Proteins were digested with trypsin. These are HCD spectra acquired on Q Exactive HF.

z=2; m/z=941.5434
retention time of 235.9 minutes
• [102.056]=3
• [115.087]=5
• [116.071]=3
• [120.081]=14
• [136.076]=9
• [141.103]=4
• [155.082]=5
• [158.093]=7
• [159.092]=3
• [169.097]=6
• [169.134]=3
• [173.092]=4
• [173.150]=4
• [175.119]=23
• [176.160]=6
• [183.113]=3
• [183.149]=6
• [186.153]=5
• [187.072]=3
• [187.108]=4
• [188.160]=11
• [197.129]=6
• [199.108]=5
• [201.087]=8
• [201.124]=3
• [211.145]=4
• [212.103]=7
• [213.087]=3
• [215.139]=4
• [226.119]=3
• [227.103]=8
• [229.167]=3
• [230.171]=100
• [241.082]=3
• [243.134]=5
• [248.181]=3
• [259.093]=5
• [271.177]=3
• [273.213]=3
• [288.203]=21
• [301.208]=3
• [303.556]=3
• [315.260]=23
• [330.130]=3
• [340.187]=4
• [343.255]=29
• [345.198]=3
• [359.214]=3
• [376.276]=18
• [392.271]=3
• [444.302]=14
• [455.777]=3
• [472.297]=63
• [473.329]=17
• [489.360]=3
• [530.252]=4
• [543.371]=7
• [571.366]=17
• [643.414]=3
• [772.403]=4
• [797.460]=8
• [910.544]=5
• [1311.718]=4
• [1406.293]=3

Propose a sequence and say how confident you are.
(+229.16)-IEVPEIAEELIEIR
Conf.: very high

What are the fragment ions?
102.056,immonium E
158.093,y(1)-17
175.119,y(1)
230.171,cleaved tag
271.177,y(2)-17
288.203,y(2)
315.260,a(1)
330.130,internal AEE
340.187,internal PEI
343.255,b(1)
444.302,a(2)
472.297,b(2)
543.371,a(3)
571.366,b(3)
643.414,y(5)
797.460,b(5)
910.544,b(6)
1311.718,y(11)

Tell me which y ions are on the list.
y1, y2, y5 and y11.